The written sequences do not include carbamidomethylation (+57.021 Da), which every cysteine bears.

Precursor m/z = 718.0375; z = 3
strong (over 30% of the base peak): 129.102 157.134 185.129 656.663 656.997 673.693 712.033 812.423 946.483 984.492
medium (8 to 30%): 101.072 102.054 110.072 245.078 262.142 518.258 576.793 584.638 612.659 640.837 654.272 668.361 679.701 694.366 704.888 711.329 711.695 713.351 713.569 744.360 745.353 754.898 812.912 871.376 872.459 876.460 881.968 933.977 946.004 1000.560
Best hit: ALTDKDASAAAHKKPEGAQKD (prob. 0.99)
Molecular formula: C90H150N28O33 | Calculated monoisotopic mass: 2151.0920 Da | Error: -0.6 ppm | Backbone bonds with an ion: 12 of 20 | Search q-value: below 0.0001 | Order not fixed by the main ion series: A7-H12, P15-E16, G17-A18, K20-D21
Marked peaks: immonium Q at 101.072; immonium H at 110.072; a2 at 157.134; b2 at 185.129; y2 at 262.142; y5 at 518.258; b12 2+ at 576.793; b13 2+ at 640.837; y20 3+ at 694.366; b14 2+ at 704.888; precursor-H2O 3+ at 712.033; y7 at 744.360; y15 2+ at 754.898; y16 2+ at 812.423; y8 at 872.459; y17 2+ at 876.460; b18 2+ at 881.968; y18 2+ at 933.977; b19 2+ at 946.004; y19 2+ at 984.492; y9 at 1000.560

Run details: Sample conditions: material: tempeh; extract: SDS lysate, S-Trap tryptic peptides. The protease here was trypsin. MS instrument: Orbitrap Exploris 480 | fragmentation: HCD.